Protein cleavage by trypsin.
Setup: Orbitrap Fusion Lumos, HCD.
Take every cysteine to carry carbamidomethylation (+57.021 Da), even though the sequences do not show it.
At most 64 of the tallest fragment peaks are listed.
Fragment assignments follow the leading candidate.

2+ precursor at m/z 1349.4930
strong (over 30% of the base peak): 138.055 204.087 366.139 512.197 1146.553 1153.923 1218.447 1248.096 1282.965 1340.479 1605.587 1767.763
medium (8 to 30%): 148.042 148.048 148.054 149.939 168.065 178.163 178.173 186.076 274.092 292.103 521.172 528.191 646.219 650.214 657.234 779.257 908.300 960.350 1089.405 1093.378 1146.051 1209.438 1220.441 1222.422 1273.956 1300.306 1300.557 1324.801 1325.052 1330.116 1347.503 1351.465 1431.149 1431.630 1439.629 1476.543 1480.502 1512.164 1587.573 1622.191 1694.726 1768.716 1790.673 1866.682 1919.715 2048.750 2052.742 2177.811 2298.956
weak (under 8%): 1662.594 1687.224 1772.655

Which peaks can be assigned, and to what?
y(4) = 521.172; y(5) +E = 650.214; y(6) +E = 779.257; y(7) +E = 908.300; y(9) +GQ = 1093.378; y(10) +E = 1222.422; y(11) +E = 1351.465; y(12) +E = 1480.502; y(15) +KEE = 1866.682; y(17) +GE = 2052.742; y(20)^2 +EEE = 1220.441; b(5) = 646.219; b(11) = 1347.503; b(12) +E = 1476.543; b(13) +E = 1605.587; b(15) +GQ = 1790.673; b(16) +E = 1919.715; b(16)^2 = 960.350; b(17) +E = 2048.750; b(18) +E = 2177.811; b(19)^2 +E = 1153.923; b(21)^2 +EE = 1282.965; b(13)-H2O = 1587.573; b(15)-H2O = 1772.655; b(20)-H2O^2 = 1209.438; b(21)-H2O^2 = 1273.956; parent-H2O^2 = 1340.479

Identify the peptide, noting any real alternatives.
  EEEEEGEKEEEEEGQEEEEEED: secure

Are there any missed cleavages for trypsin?
1 found, after K8.